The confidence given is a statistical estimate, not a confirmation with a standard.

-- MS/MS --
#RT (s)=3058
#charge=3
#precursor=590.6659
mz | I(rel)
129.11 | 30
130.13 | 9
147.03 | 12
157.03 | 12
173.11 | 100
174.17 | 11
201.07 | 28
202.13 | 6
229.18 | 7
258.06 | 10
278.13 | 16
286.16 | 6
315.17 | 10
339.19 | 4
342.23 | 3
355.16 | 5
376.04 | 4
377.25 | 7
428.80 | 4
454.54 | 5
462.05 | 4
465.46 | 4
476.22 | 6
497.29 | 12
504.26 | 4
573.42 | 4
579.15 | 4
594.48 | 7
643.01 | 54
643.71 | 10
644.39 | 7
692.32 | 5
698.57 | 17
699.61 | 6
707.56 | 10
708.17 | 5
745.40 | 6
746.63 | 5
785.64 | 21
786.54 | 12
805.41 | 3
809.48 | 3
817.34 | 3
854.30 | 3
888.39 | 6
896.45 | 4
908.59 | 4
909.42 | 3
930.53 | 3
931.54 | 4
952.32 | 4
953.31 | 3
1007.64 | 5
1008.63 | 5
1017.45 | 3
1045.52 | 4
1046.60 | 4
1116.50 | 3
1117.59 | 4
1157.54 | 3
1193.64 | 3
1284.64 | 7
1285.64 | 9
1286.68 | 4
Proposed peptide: TVGVEPAADGKGVIVVMK
Certainty: 0.99
Theoretical neutral mass: 1768.9757 Da | Observed mass: 1768.976 Da
Labelled peaks:
147.03  y1
278.13  y2
377.25  y3
476.22  y4
745.40  y7
930.53  y9
1045.52  y10
1116.50  y11
594.48  y12^2
1284.64  y13
643.01  y13^2
707.56  y14^2
785.64  y16^2
201.07  b2
258.06  b3
129.11  y1-H2O
698.57  y14-H2O^2
339.19  b4-H2O
173.11  a2

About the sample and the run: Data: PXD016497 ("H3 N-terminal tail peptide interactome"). Organism: Xenopus laevis. enzyme=trypsin. Precursors were fragmented using HCD; instrument: Orbitrap Fusion. Fragment tolerance: 0.5 m/z.